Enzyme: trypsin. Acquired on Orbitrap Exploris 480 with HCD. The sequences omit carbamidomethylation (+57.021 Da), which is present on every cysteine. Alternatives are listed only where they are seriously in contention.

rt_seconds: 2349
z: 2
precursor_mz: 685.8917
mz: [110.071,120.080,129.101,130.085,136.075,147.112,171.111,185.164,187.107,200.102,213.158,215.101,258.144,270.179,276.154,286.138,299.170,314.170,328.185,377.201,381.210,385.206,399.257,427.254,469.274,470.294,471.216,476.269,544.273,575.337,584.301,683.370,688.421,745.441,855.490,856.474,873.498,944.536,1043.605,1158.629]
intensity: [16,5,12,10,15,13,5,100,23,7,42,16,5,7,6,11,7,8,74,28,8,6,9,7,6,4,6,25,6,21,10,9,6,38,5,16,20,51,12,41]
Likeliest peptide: LVDVAQGIVVTEK [0.99]
Elemental formula: C61H107N15O20 | Precursor error: -9.4 ppm | Matched intensity: 89% | Cleavages seen: 11 of 12 | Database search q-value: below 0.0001 | Order not fixed by the main ion series: L1-V2
Annotation: y1-H2O+ at 129.101; y1-NH3+ at 130.085; y1+ at 147.112; internal VA at 171.111; a2+ at 185.164; internal VD-CO at 187.107; internal AQ at 200.102; b2+ at 213.158; internal VD at 215.101; y2-H2O+ at 258.144; internal GIV at 270.179; y2+ at 276.154; internal DVA at 286.138; internal VAQ at 299.170; internal VDV at 314.170; b3+ at 328.185; y3+ at 377.201; internal VDVA at 385.206; a4+ at 399.257; b4+ at 427.254; y4+ at 476.269; y5+ at 575.337; b7+ at 683.370; y6+ at 688.421; y7+ at 745.441; y8-H2O+ at 855.490; y8-NH3+ at 856.474; y8+ at 873.498; y9+ at 944.536; y10+ at 1043.605; y11+ at 1158.629